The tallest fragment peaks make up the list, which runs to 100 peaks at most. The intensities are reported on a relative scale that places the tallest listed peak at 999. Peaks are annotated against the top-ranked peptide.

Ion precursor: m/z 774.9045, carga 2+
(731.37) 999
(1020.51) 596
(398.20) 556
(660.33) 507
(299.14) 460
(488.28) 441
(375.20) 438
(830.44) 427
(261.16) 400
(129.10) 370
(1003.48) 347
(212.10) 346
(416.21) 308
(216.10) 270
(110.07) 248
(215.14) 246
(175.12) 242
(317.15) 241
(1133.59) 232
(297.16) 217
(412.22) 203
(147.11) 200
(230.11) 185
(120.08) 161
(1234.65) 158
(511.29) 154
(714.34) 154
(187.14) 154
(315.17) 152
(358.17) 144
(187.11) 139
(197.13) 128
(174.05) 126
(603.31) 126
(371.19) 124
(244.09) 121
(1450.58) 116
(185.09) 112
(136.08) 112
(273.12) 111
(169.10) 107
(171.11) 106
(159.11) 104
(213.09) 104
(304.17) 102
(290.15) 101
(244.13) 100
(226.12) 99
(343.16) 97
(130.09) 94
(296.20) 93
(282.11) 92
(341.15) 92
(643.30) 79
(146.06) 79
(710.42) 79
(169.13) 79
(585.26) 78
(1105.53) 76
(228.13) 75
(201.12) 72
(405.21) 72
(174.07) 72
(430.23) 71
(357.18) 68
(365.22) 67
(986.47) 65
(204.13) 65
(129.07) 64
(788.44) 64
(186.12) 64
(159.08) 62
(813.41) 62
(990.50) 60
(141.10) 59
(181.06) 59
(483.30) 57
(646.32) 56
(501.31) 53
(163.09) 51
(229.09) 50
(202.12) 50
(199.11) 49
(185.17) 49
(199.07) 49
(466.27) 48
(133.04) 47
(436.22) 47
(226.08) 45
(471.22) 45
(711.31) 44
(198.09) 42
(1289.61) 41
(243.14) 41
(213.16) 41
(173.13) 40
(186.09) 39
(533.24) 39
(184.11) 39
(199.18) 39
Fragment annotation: 129.07 int. AG; 129.10 y1-H2O; 130.09 y1-NH3; 147.11 y1; 159.11 a2; 169.10 b2-H2O; 171.11 int. VA; 187.11 b2; 187.14 int. TI-CO; 197.13 int. TI-H2O; 198.09 int. SQ-H2O; 202.12 int. QT-CO; 212.10 int. QT-H2O; 215.14 int. TI; 216.10 int. SQ; 228.13 int. LN; 229.09 int. NN; 230.11 int. QT; 244.09 int. AGD; 244.13 y2-NH3; 261.16 y2; 290.15 int. W(kyn)V; 297.16 b3-H2O; 299.14 int. SQT-H2O; 304.17 int. IW(kyn); 315.17 b3; 317.15 int. SQT; 343.16 int. DLN; 357.18 int. AGDL; 358.17 y3-NH3; 375.20 y3; 398.20 b4-H2O; 405.21 int. TIW(kyn); 416.21 b4; 430.23 int. SQTI; 488.28 y4; 511.29 b5-H2O; 603.31 y5; 643.30 y6-NH3; 660.33 y6; 714.34 y7-NH3; 731.37 y7; 813.41 y8-NH3; 830.44 y8; 1003.48 y9-NH3; 1020.51 y9; 1133.59 y10; 1234.65 y11
ID: VSQTIW(kyn)VAGDLNNK
How sure: 90%
Molecular formula: C67H109N19O23; Backbone bonds with an ion: 12 of 13; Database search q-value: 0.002; From protein: UDP-glucose:glycoprotein glucosyltransferase (LOC118262403, A0A9R0CUB4); Organism: Spodoptera frugiperda; Neutral mass: 1547.794 Da; Residues whose order the peaks leave open: V1-S2

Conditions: The study's record names Spodoptera frugiperda and Trichoplusia ni. Conditions of this sample: strain: Sf21; material: cells; extract: tryptic peptides, high pH reversed-phase prefractionated; method: MaxQuant Andromeda peak list, HCD FTMS. The protease used was trypsin. The software merged each recognised isotope cluster into one peak at charge 1.